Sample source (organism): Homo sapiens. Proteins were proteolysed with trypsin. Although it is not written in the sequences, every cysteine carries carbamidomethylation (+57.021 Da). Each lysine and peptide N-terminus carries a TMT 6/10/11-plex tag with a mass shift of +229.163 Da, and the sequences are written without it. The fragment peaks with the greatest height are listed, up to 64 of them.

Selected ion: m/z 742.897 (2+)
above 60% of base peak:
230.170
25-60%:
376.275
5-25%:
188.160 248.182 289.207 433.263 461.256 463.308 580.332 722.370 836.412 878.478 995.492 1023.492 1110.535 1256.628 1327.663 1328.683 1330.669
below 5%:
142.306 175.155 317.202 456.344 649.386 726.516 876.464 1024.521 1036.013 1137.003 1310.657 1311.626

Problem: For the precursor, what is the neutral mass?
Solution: The calculation (m/z − 1.00728) × 2 returns 1483.779 Da.

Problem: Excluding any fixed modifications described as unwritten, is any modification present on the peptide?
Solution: Modifications to report: none.

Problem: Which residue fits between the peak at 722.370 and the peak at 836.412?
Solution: For a gap of 114.042, the match is asparagine (N), with residue mass 114.043.

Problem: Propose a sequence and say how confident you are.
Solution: SGSFNNWSK [99%]

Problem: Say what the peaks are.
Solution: {"intact tag": 230.170, "a1": 289.207, "b1": 317.202, "y1": 376.275, "a3": 433.263, "b3": 461.256, "y2": 463.308, "y3": 649.386, "b5": 722.370, "b6": 836.412}

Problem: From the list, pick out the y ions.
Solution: y1, y2 and y3.

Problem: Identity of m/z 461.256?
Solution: Identity of m/z 461.256: b3 - the first 3 residues (SGS), charge 1+.